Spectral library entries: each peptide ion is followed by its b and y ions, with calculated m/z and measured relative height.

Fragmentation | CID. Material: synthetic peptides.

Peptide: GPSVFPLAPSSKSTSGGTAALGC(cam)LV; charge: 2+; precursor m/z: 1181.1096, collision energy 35
391.201, 2.0 (y3)
448.222, 3.0 (y4)
488.250, 5.0 (b5)
561.307, 5.0 (y5)
585.303, 2.0 (b6)
632.344, 11.0 (y6)
698.387, 6.0 (b7)
703.381, 4.0 (y7)
704.859, 4.0 (y15++)
722.378, 1.0 (b15++)
769.424, 49.0 (b8)
779.399, 3.0 (b17++)
796.901, 3.0 (y17++)
804.428, 8.0 (y8)
832.420, 11.0 (y18++)
861.450, 4.0 (y9)
865.441, 4.0 (b19++)
888.962, 10.0 (y19++)
900.960, 5.0 (b20++)
918.471, 8.0 (y10)
937.488, 44.0 (y20++)
953.509, 6.0 (b10)
957.502, 10.0 (b21++)
986.013, 16.0 (b22++)
1005.503, 8.0 (y11)
1011.022, 14.0 (y21++)
1040.541, 14.0 (b11)
1066.028, 34.0 (b23++)
1104.073, 17.0 (y23++)
1106.551, 7.0 (y12)
1122.570, 69.0 (b24++)
1152.599, 10.0 (y24++)
1168.636, 3.0 (b12)
1193.583, 1.0 (y13)
1255.668, 5.0 (b13)
1321.678, 9.0 (y14)
1356.716, 6.0 (b14)
1408.710, 7.0 (y15)
1443.748, 7.0 (b15)
1495.742, 2.0 (y16)
1500.769, 4.0 (b16)
1557.791, 9.0 (b17)
1592.795, 100.0 (y17)
1658.838, 2.0 (b18)
1663.832, 22.0 (y18)
1729.875, 13.0 (b19)
1776.916, 4.0 (y19)
1800.913, 18.0 (b20)
1873.969, 26.0 (y20)
1913.997, 2.0 (b21)
1971.018, 3.0 (b22)

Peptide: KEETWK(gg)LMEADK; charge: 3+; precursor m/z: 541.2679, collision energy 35
244.621, 3.0 (b4++)
258.145, 4.0 (b2)
262.140, 7.0 (y2)
297.134, 4.0 (y5++)
333.177, 16.0 (y3)
337.661, 2.0 (b5++)
353.676, 6.0 (y6++)
387.187, 8.0 (b3)
458.730, 39.0 (b6++)
462.219, 36.0 (y4)
474.745, 45.0 (y7++)
488.235, 16.0 (b4)
515.272, 34.0 (b7++)
567.784, 8.0 (y8++)
580.792, 16.0 (b8++)
593.260, 83.0 (y5)
618.308, 14.0 (y9++)
645.313, 12.0 (b9++)
674.314, 48.0 (b5)
680.832, 8.0 (b10++)
682.829, 4.0 (y10++)
706.344, 100.0 (y6)
738.345, 24.0 (b11++)
747.351, 22.0 (y11++)
916.452, 6.0 (b6)
948.482, 4.0 (y7)
1029.536, 3.0 (b7)

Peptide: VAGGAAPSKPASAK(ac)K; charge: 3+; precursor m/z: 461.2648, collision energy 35
171.113, 11.0 (b2)
285.156, 1.0 (b4)
322.192, 2.0 (y6++)
356.193, 3.0 (b5)
427.230, 4.0 (b6)
478.282, 13.0 (y9++)
513.801, 8.0 (y10++)
549.319, 4.0 (y11++)
577.830, 6.0 (y12++)
606.341, 100.0 (y13++)
641.859, 33.0 (y14++)
643.377, 6.0 (y6)

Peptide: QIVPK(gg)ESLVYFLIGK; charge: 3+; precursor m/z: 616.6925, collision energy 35
204.134, 9.0 (y2)
242.150, 6.0 (b2)
317.218, 13.0 (y3)
340.708, 2.0 (b5++)
341.218, 14.0 (b3)
370.721, 8.0 (y6++)
405.229, 1.0 (b6++)
420.255, 15.0 (y7++)
430.302, 14.0 (y4)
438.271, 2.0 (b4)
476.797, 4.0 (y8++)
505.287, 6.0 (b8++)
520.313, 3.0 (y9++)
554.822, 8.0 (b9++)
577.371, 36.0 (y5)
584.834, 2.0 (y10++)
636.353, 2.0 (b10++)
705.903, 2.0 (y11++)
709.888, 2.0 (b11++)
740.434, 100.0 (y6)
754.430, 65.0 (y12++)
766.430, 6.0 (b12++)
803.964, 24.0 (y13++)
809.452, 2.0 (b6)
822.972, 5.0 (b13++)
839.503, 70.0 (y7)
851.482, 1.0 (b14++)
860.506, 1.0 (y14++)
952.587, 10.0 (y8)
1039.619, 7.0 (y9)
1168.661, 1.0 (y10)